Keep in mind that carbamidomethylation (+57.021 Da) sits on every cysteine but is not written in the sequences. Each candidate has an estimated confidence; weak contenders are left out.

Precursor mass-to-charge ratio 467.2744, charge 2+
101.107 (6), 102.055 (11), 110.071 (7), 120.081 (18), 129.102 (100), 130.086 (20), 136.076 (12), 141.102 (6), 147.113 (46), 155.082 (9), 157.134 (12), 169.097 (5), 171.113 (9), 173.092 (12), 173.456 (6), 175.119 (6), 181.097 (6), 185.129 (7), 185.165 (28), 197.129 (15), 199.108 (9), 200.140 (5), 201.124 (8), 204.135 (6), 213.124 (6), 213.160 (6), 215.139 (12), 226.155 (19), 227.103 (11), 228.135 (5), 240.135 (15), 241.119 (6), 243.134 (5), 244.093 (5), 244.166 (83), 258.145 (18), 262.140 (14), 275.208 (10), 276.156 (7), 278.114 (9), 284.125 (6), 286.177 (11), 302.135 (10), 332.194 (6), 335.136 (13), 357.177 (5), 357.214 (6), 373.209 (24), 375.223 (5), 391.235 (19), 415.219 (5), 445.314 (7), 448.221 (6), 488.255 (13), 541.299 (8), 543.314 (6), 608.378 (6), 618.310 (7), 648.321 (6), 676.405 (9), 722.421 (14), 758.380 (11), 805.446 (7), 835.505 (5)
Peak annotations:
101.107,a1
102.055,E immonium
120.081,F immonium
129.102,y1-H2O
130.086,y1-NH3
147.113,y1
226.155,y2-H2O
240.135,b2-H2O
241.119,b2-NH3
244.166,y2
258.145,b2
284.125,ETA-H2O internal
286.177,TAI internal
302.135,ETA internal
391.235,y3
415.219,ETAI internal
543.314,b5
676.405,y6
805.446,y7
Best match: KETAIFPK
P(correct): 99%
Modified residues: none
Formula: C44H72N10O12
Precursor error: +1.2 ppm
Neutral mass: 932.534 Da
Looks chimeric with: VLNYGLKK (2+), giving b2 213.160, y2 275.208, y4 445.314, y5 608.378, y6 722.421, y7 835.505

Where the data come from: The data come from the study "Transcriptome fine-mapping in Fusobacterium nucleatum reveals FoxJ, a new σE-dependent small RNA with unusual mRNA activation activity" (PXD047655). The material is from Fusobacterium nucleatum subsp. nucleatum ATCC 23726. Experimental condition: strain: ATCC 23726; material: cells; genome: NZ_CP028109.1. Protease for the digest: trypsin. Run on Orbitrap Fusion, fragmented with HCD.